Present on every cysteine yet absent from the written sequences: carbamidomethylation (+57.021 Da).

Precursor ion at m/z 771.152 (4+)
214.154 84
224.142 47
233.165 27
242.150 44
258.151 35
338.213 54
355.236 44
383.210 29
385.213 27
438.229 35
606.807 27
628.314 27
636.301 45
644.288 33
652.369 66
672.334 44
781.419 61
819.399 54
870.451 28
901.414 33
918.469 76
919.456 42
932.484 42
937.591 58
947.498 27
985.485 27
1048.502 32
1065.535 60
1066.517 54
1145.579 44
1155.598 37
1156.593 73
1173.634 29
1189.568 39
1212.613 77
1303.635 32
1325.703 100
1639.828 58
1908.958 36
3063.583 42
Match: QLLFTADRVEPCIGGVIFFHETLYQK
Confidence in the match: fairly high
Lower-ranked matches: n/a
Modifications: only the fixed ones
Chemical formula: C143H217N35O39S
Theoretical neutral mass: 3080.5794 Da
Explained intensity: 60%
Neutral mass: 3080.579 Da
Residues whose order the peaks leave open: Q1-L2, F4-E10, P11-V16, T22-L23, Y24-K26
Annotation: {"214.154": "a2+", "224.142": "b2-H2O+", "242.150": "b2+", "338.213": "b3-NH3+", "355.236": "b3+", "438.229": "y3+", "606.807": "y9++", "652.369": "y5+", "781.419": "y6+", "870.451": "b16-NH3++", "918.469": "y7+", "947.498": "y24+++", "1048.502": "y8-NH3+", "1065.535": "y8+", "1155.598": "b10-H2O+", "1156.593": "b10-NH3+", "1173.634": "b10+", "1212.613": "y9+", "1325.703": "y10+", "1639.828": "b15-H2O+", "1908.958": "y16+"}

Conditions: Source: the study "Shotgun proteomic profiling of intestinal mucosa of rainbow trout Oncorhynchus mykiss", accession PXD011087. The sample analysed here came from Oncorhynchus mykiss. Rainbow trout were bath-exposed to Yersinia ruckeri biotype 1 (CSF007-82) or biotype 2 (A7959-11), or mock-exposed to sterile broth, and the posterior intestinal mucosa was sampled to profile proteome changes. Pools of three fish form three biological replicates per group; these runs are the information-dependent acquisition runs at 3 days post exposure. Recorded for this sample: material: posterior intestinal mucosa; treatment: mock exposure (sterile tryptic soya broth); time: 3 days post exposure; extract: FASP tryptic digest. Peptides were produced with trypsin as the protease. Instrument = TripleTOF 5600.